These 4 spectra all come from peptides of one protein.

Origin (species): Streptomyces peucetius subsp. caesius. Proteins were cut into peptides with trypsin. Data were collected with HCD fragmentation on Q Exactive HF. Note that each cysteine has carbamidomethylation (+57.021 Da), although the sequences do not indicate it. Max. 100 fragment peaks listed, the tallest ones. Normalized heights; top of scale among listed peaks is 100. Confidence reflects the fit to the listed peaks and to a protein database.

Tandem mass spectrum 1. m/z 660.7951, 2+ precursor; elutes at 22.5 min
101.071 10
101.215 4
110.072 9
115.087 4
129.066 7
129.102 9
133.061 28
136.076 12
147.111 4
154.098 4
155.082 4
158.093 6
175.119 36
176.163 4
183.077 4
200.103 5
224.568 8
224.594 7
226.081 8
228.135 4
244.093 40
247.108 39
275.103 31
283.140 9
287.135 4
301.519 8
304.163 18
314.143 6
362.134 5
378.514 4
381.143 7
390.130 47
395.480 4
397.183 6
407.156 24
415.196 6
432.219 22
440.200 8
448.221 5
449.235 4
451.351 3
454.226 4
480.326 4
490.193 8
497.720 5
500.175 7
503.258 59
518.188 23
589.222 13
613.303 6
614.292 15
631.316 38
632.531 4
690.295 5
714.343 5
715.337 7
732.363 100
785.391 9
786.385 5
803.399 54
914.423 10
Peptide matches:
* [Gln->pyro-Glu]-QYDQATQAQER	confident
Ion assignments: {"y1": 175.119, "y2": 304.163, "y3": 432.219, "y4": 503.258, "y5": 631.316, "y6": 732.363, "y7": 803.399, "b2": 275.103, "b3": 390.130, "b4": 518.188, "b5": 589.222, "y1-NH3": 158.093, "y2-NH3": 287.135, "y3-NH3": 415.196, "y5-H2O": 613.303, "y5-NH3": 614.292, "y6-NH3": 715.337, "y7-H2O": 785.391, "b4-H2O": 500.175, "a2": 247.108, "a3": 362.134, "a4": 490.193, "internal QA": 200.103, "internal DQ": 244.093, "internal YDQ": 407.156, "immonium Q": 101.071, "immonium Y": 136.076}

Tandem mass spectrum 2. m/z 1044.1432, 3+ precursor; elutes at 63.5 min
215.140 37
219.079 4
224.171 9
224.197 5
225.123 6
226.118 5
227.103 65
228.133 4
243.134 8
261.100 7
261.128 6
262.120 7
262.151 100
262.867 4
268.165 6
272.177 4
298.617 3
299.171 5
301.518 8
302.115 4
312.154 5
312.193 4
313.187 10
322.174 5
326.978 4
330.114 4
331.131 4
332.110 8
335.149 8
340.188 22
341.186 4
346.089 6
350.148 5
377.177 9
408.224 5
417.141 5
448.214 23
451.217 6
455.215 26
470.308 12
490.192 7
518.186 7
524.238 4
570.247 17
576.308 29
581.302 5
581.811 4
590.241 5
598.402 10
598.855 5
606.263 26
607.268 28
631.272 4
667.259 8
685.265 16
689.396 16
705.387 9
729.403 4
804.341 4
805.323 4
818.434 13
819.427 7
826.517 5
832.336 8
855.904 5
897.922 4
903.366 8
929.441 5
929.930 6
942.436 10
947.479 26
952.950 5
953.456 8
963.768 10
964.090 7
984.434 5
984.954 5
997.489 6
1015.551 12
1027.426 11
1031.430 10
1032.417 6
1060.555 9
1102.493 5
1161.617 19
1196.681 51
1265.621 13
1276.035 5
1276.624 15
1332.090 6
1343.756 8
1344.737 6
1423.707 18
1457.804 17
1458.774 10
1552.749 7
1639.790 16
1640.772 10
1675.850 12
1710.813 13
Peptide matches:
* ELPELDDDFAQM[Oxidation]ASEFDTLEELKADSR	confident
Ion assignments: {"y2": 262.151, "y3": 377.177, "y4": 448.214, "y5": 576.308, "y6": 689.396, "y7": 818.434, "y8": 947.479, "y9": 1060.555, "y10": 1161.617, "y10 2+": 581.302, "y11": 1276.624, "y12": 1423.707, "y13": 1552.749, "y14": 1639.790, "y15": 1710.813, "y15 2+": 855.904, "y16 2+": 929.441, "y19 2+": 1102.493, "b2": 243.134, "b3": 340.188, "y17-NH3 2+": 984.954, "b2-H2O": 225.123, "b3-H2O": 322.174, "b4-H2O": 451.217, "a2": 215.140, "a3": 312.193, "internal DDD": 346.089, "internal PELD": 455.215, "internal PELDDD": 685.265}

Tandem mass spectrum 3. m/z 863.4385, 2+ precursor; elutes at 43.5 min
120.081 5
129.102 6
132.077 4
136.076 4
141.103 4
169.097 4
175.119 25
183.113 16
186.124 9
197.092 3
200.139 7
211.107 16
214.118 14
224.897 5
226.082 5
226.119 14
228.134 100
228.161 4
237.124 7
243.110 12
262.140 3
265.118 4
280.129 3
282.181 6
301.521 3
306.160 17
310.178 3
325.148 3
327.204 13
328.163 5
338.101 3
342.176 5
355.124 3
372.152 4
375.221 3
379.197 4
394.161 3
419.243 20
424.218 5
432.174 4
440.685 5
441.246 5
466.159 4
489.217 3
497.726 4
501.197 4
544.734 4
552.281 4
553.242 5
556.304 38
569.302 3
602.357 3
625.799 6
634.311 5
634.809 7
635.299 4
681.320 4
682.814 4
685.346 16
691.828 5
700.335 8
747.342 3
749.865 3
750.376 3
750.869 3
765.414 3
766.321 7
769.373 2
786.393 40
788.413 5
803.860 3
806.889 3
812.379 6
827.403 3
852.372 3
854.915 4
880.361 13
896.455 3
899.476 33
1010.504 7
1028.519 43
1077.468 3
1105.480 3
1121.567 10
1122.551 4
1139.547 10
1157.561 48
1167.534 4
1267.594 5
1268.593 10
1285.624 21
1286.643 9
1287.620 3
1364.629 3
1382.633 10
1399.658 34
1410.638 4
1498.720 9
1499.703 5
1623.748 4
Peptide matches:
* LNVNQEELTEHLMR	confident
Ion assignments: {"y1": 175.119, "y2": 306.160, "y3": 419.243, "y4": 556.304, "y5": 685.346, "y6": 786.393, "y7": 899.476, "y8": 1028.519, "y9": 1157.561, "y10": 1285.624, "y11": 1399.658, "y11 2+": 700.335, "y12": 1498.720, "y12 2+": 749.865, "y13 2+": 806.889, "b2": 228.134, "b3": 327.204, "b4": 441.246, "b5": 569.302, "y6-NH3": 769.373, "y8-H2O": 1010.504, "y9-H2O": 1139.547, "y10-NH3": 1268.593, "y10-H2O 2+": 634.311, "y11-NH3": 1382.633, "y11-NH3 2+": 691.828, "b2-NH3": 211.107, "b3-NH3": 310.178, "b4-NH3": 424.218, "b5-NH3": 552.281, "b6-NH3": 681.320, "a2": 200.139, "precursor-NH3 2+": 854.915, "internal NV-CO": 186.124, "internal NV": 214.118, "internal NQ": 243.110, "internal NVN": 328.163, "internal VNQ": 342.176, "internal NQE": 372.152, "internal NQEE": 501.197, "y10-H2O 2+ isotope": 634.809}
Another precursor seems to contribute: RGHNEGDNPQFTNPQMYNLIDK [z=3] - y2 262.140, y3 375.221, y6 765.414, b7 766.321, b8 880.361, y7 896.455, b10 1105.480, y9 1121.567

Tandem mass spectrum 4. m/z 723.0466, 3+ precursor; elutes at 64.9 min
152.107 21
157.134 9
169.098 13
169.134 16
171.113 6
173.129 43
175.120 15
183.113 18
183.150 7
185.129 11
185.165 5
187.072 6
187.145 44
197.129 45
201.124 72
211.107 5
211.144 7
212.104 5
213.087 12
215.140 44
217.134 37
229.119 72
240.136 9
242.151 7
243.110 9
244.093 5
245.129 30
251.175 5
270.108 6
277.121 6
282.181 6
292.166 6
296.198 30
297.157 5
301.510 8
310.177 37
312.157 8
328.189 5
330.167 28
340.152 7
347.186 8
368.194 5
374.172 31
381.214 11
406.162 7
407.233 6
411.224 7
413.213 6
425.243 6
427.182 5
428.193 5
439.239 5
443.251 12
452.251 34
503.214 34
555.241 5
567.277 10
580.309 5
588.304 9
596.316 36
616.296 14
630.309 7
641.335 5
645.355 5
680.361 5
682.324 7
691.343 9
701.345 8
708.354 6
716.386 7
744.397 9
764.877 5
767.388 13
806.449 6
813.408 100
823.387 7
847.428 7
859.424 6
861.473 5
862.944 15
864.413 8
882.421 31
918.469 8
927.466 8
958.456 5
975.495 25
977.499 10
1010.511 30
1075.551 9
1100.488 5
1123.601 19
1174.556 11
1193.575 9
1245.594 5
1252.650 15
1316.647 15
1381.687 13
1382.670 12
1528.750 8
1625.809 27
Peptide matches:
* LTVEVPFEELKDSLDAAYK	confident
Ion assignments: {"y2": 310.177, "y3": 381.214, "y4": 452.251, "y5": 567.277, "y6": 680.361, "y7": 767.388, "y8": 882.421, "y9": 1010.511, "y10": 1123.601, "y11": 1252.650, "y12": 1381.687, "y12 2+": 691.343, "y13": 1528.750, "y13 2+": 764.877, "y14": 1625.809, "y14 2+": 813.408, "y15 2+": 862.944, "y16 2+": 927.466, "b2": 215.140, "b4": 443.251, "y2-H2O": 292.166, "y8-H2O": 864.413, "y16-H2O 2+": 918.469, "b2-H2O": 197.129, "b3-H2O": 296.198, "b4-H2O": 425.243, "a2": 187.145, "internal TVE-H2O": 312.157, "internal VEV": 328.189, "internal TVE": 330.167, "internal PFE": 374.172, "internal FEE": 406.162, "internal PFEE": 503.214, "internal PFEEL": 616.296, "internal PFEELK": 744.397}

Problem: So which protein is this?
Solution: Trigger factor (tig, A0ABY6I559).

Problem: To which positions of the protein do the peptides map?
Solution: LTVEVPFEELKDSLDAAYK (15-33), ELPELDDDFAQMASEFDTLEELKADSR (241-267), QYDQATQAQER (275-285), LNVNQEELTEHLMR (367-380).

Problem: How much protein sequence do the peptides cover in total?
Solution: The covered part amounts to 71 of 462 residues (15%).